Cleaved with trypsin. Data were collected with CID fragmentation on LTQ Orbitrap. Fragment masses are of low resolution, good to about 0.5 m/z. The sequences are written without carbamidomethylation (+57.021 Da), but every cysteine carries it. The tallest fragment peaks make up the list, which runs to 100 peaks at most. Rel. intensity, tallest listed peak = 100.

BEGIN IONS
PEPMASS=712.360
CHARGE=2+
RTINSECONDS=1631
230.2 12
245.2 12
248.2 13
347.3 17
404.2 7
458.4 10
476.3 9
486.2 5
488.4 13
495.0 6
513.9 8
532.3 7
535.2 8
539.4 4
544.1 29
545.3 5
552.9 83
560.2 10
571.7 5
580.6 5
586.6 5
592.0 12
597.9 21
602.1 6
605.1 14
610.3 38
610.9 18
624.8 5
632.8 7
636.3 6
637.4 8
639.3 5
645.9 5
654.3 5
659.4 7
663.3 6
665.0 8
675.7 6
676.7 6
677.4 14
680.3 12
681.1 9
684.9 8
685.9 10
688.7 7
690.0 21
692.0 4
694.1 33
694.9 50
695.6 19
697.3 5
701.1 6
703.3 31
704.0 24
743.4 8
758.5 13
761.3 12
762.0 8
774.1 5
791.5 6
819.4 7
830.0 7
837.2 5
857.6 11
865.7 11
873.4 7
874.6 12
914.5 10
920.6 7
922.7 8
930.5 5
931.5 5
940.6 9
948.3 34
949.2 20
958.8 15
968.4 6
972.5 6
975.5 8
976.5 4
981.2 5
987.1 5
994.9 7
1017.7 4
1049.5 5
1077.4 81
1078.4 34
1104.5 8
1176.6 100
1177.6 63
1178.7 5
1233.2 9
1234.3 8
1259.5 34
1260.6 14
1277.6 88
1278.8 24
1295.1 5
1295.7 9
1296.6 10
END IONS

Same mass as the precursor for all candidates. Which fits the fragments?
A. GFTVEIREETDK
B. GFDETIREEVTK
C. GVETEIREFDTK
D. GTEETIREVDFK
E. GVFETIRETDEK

Chosen: B (GFDETIREEVTK). Number of matched b and y ions: 4 for A, 19 for B, 5 for C, 5 for D and 2 for E.

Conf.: 99%
Peak identities: 230.2 (y2-H2O), 248.2 (y2), 347.3 (y3), 476.3 (y4), 488.4 (y8^2), 532.3 (b5-H2O), 552.9 (y9^2), 605.1 (y5), 610.3 (y10^2), 663.3 (b6), 703.3 (parent-H2O^2), 743.4 (y6-H2O), 761.3 (y6), 819.4 (b7), 874.6 (y7), 930.5 (b8-H2O), 931.5 (b8-NH3), 948.3 (b8), 949.2 (b8 iso1), 975.5 (y8), 976.5 (y8 iso1), 1049.5 (a9), 1077.4 (b9), 1078.4 (b9 iso1), 1104.5 (y9), 1176.6 (b10), 1177.6 (b10 iso1), 1259.5 (b11-H2O), 1260.6 (b11-H2O iso1), 1277.6 (b11), 1278.8 (b11 iso1)